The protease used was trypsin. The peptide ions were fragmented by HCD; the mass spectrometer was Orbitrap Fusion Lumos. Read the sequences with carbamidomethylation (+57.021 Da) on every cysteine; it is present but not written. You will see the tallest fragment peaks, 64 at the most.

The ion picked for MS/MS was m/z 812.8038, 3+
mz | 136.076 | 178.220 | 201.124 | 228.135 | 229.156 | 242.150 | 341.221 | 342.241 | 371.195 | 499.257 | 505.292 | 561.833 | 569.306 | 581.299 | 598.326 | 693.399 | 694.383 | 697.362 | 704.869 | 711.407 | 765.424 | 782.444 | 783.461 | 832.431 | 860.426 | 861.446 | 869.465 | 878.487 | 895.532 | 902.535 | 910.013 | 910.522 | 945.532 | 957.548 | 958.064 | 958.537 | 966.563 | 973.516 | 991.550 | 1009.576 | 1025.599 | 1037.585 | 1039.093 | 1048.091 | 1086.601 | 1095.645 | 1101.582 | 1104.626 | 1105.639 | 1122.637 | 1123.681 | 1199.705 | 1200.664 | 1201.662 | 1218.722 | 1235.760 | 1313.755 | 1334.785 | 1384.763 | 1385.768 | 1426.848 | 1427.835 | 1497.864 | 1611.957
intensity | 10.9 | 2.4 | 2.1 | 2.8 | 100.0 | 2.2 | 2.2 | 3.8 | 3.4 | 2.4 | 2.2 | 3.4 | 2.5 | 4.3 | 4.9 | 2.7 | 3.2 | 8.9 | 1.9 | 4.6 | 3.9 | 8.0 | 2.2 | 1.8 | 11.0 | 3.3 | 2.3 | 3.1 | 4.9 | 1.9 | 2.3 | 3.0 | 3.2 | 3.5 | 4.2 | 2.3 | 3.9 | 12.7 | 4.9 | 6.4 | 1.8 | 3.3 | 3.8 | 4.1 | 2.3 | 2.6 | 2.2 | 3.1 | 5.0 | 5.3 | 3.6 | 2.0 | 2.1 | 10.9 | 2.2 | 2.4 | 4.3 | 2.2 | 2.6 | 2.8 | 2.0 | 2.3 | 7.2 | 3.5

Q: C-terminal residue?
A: It is leucine or isoleucine (L/I).

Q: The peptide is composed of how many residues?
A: The peptide is 21 residues long.

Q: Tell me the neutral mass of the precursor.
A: Neutral mass = 3 × (m/z − 1.00728) = 2435.390 Da.

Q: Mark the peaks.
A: y2 (229.156), y3 (342.241), y9 (1104.626), y10 (1201.662), y12 (1427.835), b2 (242.150), b3 (371.195), b4 (499.257), b5 (598.326), b6 (711.407), b7 (782.444), b8 (895.532), b9 (1009.576), b10 (1122.637), b11 (1235.760), b16^2 (902.535), b17^2 (966.563), b18^2 (1048.091), y9-H2O (1086.601), b5-NH3 (581.299), b6-H2O (693.399), b6-NH3 (694.383), b7-NH3 (765.424), b8-NH3 (878.487), b9-H2O (991.550), b10-NH3 (1105.639), b11-NH3 (1218.722), b17-H2O^2 (957.548), b18-H2O^2 (1039.093), b19-H2O^2 (1095.645), QV internal (228.135), QVI internal (341.221), PSRDI internal (569.306), Imm-Y (136.076)

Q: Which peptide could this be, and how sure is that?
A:
#1 QLEQVIAINLLPSRDIQYLPL [99%]

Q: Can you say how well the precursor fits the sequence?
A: Theory gives m/z 812.8002; the error is then +4.4 ppm.

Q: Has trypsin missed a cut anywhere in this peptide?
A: 1, after R14.

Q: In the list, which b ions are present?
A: b2, b3, b4, b5, b6, b7, b8, b9, b10, b11, b16, b17 and b18.

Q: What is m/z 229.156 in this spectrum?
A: The peak at m/z 229.156 is y2: the last 2 residues (PL), charge 1+.